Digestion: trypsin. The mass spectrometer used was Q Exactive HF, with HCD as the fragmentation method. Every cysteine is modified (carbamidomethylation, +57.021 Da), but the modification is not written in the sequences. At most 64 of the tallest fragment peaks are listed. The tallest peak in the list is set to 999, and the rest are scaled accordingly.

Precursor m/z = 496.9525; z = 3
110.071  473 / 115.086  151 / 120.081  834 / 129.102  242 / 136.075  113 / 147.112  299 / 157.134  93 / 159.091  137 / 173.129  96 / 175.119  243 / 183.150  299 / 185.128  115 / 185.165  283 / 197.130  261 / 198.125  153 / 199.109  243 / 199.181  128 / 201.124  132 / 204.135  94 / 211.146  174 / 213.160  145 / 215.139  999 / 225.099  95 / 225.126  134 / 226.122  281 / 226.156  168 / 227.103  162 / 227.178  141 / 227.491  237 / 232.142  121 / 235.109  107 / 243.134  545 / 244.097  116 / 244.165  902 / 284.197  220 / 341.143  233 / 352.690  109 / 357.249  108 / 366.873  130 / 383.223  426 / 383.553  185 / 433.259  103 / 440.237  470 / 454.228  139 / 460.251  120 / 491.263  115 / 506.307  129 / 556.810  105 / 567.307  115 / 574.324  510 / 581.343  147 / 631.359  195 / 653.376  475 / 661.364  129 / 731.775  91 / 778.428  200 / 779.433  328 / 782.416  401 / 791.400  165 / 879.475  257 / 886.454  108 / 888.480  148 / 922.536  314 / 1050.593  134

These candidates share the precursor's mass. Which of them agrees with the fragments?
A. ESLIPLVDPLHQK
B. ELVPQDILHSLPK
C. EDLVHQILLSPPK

B.

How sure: very strong, 99%
Labelled peaks:
110.07  immonium H
129.10  y1-H2O+
147.11  y1+
215.14  a2+
225.13  b2-H2O+
226.16  y2-H2O+
243.13  b2+
244.17  y2+
341.14  PQD internal
357.25  y3+
383.22  y10+++
454.23  PQDI internal
567.31  b5+
574.32  y10++
581.34  y5+
922.54  y8+
1050.59  y9+
Further peaks fit a co-eluting peptide: IPEFIAFR (2+), giving y1+ 175.12, b2+ 211.15, y4+ 506.31, y5+ 653.38, y6+ 782.42, y7+ 879.48